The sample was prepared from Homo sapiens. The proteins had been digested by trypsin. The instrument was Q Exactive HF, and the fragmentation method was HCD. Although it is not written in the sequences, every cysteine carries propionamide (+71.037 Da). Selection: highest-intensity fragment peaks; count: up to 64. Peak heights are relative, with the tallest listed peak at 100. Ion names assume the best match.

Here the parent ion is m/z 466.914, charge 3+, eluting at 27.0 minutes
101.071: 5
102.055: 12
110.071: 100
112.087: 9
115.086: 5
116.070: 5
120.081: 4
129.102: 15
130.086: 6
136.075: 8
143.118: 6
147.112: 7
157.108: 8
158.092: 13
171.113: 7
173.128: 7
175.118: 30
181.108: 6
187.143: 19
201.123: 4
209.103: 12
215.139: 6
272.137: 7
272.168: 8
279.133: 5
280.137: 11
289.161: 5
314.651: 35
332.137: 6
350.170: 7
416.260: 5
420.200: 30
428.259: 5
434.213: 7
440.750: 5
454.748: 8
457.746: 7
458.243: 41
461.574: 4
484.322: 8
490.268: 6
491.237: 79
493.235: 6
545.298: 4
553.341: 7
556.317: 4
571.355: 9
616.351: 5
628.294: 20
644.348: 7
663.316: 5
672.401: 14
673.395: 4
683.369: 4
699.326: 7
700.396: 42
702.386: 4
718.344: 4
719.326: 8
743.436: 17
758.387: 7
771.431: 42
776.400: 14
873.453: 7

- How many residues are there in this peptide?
  Length: 12 residues.

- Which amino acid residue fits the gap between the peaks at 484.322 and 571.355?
  It works out to 87.033, which fits serine (S) (residue mass 87.032).

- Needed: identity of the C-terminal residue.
  Arginine, written R.

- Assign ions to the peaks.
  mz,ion
102.055,Imm-E
110.071,Imm-H
112.087,Imm-R-NH3
157.108,y1-H2O
158.092,y1-NH3
173.128,internal-LS-CO
175.118,y1
181.108,internal-AH-CO
187.143,internal-LT-CO
201.123,internal-LS
209.103,internal-AH
215.139,internal-LT
280.137,internal-AHA
314.651,y5++
332.137,y2-NH3
350.170,y6++
420.200,y3
454.748,b8++
484.322,b4
490.268,b9++
491.237,y4
553.341,b5-H2O
571.355,b5
628.294,y5
672.401,a6
683.369,b6-NH3
699.326,y6
700.396,b6
743.436,a7
771.431,b7

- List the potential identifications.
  {"RLTLSEAHAACR": "near certain"}

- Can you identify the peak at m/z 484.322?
  m/z 484.322 is identified as b4, representing the first 4 residues (RLTL), charge 1+.

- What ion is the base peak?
  The peak at m/z 110.071 is Imm-H: the immonium ion of histidine.